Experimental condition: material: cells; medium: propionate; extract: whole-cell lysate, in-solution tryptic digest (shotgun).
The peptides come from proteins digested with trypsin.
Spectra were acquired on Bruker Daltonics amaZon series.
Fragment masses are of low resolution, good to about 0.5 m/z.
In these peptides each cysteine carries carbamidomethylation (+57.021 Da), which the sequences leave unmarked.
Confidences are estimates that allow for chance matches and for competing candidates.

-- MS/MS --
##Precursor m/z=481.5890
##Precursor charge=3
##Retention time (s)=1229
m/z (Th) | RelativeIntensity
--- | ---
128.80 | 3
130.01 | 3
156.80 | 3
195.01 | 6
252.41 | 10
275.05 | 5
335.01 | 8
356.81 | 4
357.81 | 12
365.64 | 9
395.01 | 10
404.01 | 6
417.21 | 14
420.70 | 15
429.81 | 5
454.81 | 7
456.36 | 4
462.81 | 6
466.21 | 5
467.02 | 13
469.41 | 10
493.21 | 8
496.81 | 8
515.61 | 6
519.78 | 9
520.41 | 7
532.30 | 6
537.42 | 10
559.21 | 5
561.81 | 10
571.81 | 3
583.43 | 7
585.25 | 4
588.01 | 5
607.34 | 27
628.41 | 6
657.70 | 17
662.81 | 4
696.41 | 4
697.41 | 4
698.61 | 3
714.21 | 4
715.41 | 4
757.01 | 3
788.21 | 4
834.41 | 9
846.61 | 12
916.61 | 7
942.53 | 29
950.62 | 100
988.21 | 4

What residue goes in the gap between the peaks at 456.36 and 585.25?
Gap: 128.89 | Match: glutamate (E) | Residue mass: 129.04

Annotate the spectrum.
{"607.34": "y10++", "657.70": "y11++", "420.70": "y7-H2O++", "357.81": "b6++", "252.41": "y4++", "365.64": "y6++", "520.41": "b9++", "429.81": "y7++", "456.36": "b4", "696.41": "b6-H2O", "714.21": "b6", "585.25": "b5"}

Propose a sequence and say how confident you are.
#1 KTPEEEPEVEKK [99%]

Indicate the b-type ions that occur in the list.
b4, b5, b6 and b9.